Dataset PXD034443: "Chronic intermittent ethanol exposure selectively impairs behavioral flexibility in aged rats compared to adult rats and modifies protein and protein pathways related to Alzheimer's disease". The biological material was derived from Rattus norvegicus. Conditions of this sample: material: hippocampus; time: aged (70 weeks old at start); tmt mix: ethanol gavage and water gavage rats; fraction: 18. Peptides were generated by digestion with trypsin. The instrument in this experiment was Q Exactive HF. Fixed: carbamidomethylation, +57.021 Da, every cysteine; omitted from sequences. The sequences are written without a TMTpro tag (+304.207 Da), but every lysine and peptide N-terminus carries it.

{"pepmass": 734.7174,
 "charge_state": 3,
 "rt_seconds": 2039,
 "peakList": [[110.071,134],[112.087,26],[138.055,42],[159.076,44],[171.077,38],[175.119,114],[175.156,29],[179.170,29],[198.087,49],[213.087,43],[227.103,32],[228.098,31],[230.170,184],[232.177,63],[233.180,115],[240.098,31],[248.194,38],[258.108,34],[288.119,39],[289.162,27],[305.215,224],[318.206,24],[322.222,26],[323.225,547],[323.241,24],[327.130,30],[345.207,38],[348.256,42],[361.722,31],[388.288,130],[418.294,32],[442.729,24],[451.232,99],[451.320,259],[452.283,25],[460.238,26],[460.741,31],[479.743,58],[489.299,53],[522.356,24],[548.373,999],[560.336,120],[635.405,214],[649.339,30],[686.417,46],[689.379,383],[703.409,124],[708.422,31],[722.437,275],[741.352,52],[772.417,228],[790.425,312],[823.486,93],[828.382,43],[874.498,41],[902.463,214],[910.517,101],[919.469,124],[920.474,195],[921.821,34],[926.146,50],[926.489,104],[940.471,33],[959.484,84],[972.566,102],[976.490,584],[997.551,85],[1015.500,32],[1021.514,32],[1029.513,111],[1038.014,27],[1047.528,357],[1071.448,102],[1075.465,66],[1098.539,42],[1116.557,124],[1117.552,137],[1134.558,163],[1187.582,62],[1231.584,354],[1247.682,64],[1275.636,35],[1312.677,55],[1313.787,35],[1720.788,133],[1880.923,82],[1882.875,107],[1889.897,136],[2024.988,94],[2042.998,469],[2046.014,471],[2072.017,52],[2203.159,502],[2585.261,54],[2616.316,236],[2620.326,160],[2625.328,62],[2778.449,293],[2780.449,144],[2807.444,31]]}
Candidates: {"PSAETEGASASSTSSPK": "confident"}
Modified residues: only the fixed ones | Formula: C79[13C]14H154N20[15N]4O36 | Mass error: -0.2 ppm | Share of listed intensity explained: 42% | Bonds covered: 15 of 16 | Protein's organism: Rattus norvegicus | Precursor neutral mass: 2201.130 Da | Specificity: one end was not made by the enzyme
Identified fragments: 451.320 y1, 548.373 y2, 635.405 y3, 318.206 y3++, 722.437 y4, 361.722 y4++, 823.486 y5, 910.517 y6, 997.551 y7, 489.299 b2, 560.336 b3, 689.379 b4, 790.425 b5, 919.469 b6, 976.490 b7, 1047.528 b8, 1134.558 b9, 772.417 b5-H2O, 1029.513 b8-H2O, 1116.557 b9-H2O, 1187.582 b10-H2O, 240.098 int(EGA-H2O), 258.108 int(EGA), 288.119 int(SAE), 305.215 intact tag, 1117.552 b9-H2O isotope